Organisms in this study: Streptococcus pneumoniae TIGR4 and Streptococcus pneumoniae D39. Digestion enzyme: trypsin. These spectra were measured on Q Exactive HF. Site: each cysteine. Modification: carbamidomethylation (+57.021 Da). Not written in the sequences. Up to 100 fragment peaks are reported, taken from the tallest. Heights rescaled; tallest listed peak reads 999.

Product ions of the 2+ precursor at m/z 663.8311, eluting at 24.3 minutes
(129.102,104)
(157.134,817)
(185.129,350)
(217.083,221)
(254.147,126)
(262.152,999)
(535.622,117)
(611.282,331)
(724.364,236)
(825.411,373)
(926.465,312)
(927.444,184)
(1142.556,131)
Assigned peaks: y2 +SR (262.152); y5 +YAD (611.282); y6 +I (724.364); y7 +T (825.411); y8 +T (926.465); b2 +AL (185.129); b3-H2O (254.147); a2 (157.134); internal-SE (217.083)
Top candidate: ALSETTIYADSR (confident)
Theoretical neutral mass: 1325.6463 Da | Intensity explained: 88% | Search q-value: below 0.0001 | Protein match: Serine protease, subtilase family (SP_0641, A0A0H2UP55) | Residues: 1645-1656 | Neutral mass: 1325.648 Da